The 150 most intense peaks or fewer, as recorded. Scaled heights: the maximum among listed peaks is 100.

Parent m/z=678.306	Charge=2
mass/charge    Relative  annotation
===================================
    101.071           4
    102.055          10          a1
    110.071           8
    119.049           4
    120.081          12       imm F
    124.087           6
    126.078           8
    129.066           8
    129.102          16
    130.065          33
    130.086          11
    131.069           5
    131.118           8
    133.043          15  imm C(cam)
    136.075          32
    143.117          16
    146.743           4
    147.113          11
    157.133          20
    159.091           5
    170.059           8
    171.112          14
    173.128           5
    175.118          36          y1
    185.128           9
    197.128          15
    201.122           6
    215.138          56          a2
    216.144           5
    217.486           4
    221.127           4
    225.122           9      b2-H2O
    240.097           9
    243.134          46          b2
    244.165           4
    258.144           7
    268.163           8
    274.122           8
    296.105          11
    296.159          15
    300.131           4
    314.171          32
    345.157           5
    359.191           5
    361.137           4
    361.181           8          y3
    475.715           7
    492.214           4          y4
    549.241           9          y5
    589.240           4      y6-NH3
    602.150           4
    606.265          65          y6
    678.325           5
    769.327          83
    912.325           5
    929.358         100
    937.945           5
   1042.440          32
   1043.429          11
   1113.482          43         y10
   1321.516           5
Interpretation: ELSLC[Carbamidomethyl]FGGMADR
Estimated probability: 99%
Mods: carbamidomethylation on C5 | Theoretical neutral mass: 1354.6010 Da | Intensity explained: 33% | Cleavages seen: 6 of 11 | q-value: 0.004 | Protein: Xanthine dehydrogenase/oxidase (Xdh, P22985) | Protein's organism: Rattus norvegicus | Observed mass: 1354.597 Da | Termini: one end was not made by the enzyme

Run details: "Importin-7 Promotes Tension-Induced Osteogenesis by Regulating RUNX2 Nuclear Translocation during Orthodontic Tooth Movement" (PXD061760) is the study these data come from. Sample origin: Rattus norvegicus. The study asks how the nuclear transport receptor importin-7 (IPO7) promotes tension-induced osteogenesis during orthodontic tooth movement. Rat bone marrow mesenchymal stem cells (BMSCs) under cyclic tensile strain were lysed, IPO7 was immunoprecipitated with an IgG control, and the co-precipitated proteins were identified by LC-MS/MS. Sample details: material: bone marrow mesenchymal stem cells (lysate); pull-down: IgG control; extract: immunoprecipitate. The digesting enzyme was trypsin. Acquisition was done on Q Exactive. Peaks come from MaxQuant's processed lists, in which most multiply charged fragments are given as 1+.